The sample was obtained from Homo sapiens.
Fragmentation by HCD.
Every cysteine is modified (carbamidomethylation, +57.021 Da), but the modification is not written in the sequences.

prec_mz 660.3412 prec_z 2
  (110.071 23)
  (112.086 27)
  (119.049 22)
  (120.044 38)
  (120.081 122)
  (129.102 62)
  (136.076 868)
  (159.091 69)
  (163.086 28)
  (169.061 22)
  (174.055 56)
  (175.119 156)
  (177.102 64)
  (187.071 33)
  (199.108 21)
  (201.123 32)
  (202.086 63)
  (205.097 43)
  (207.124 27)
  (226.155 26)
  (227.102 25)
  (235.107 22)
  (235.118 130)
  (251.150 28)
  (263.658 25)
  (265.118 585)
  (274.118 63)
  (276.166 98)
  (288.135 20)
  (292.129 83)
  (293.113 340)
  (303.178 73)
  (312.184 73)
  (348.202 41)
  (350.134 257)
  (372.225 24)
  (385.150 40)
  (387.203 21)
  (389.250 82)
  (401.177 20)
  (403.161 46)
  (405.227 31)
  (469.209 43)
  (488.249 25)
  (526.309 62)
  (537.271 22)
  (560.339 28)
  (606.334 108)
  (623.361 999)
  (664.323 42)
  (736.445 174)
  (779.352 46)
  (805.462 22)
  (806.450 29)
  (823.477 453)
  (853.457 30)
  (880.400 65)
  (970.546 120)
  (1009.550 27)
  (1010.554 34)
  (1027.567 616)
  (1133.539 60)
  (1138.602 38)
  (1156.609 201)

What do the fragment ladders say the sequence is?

The precursor has m/z 660.3412 and charge 2+, which gives a neutral mass of 1318.668 Da.

We read the y series from the C-terminus, starting from water plus a proton (19.018):
y1 175.119: +156.101 = R
y2 276.166: +101.047 = T
y3 389.250: +113.084 = L/I
y4 526.309: +137.059 = H
y5 623.361: +97.052 = P
y6 736.445: +113.084 = L/I
y7 823.477: +87.032 = S
y8 970.546: +147.069 = F
y9 1027.567: +57.021 = G
y10 1156.609: +129.042 = E
Whole peptide (MH+) minus the last y ion: 163.07 = Y

Reading from the N-terminal end, the b series starts at a proton (1.007):
b2 293.113: +292.106 = perhaps E + Y (order unknown)
b3 350.134: +57.021 = G

The assignment is YEGFSLPHLTR, and calculation gives its mass as 1318.667 Da. Note that the steps do not separate L from I.

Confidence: almost certain, 99%
Assigned peaks: 623.361 (y5), 136.076 (immonium Y), 1027.567 (y9), 265.118 (a2), 823.477 (y7), 293.113 (b2), 350.134 (b3), 1156.609 (y10), 736.445 (y6), 175.119 (y1), 235.118 (internal PH), 120.081 (immonium F), 970.546 (y8), 606.334 (y5-NH3), 276.166 (y2), 292.129 (internal GFS), 389.250 (y3), 303.178 (y5-H2O++), 312.184 (y5++), 177.102 (internal GF-CO), 274.118 (internal GFS-H2O), 526.309 (y4), 205.097 (internal GF), 348.202 (internal LPH), 1138.602 (y10-H2O), 1010.554 (y9-H2O isotope), 187.071 (internal EG), 201.123 (internal SL), 806.450 (y7-NH3), 251.150 (internal HL), 1009.550 (y9-H2O), 112.086 (immonium R-NH3), 207.124 (internal PH-CO), 372.225 (y3-NH3), 110.071 (immonium H), 235.107 (internal FS), 169.061 (internal EG-H2O), 805.462 (y7-H2O)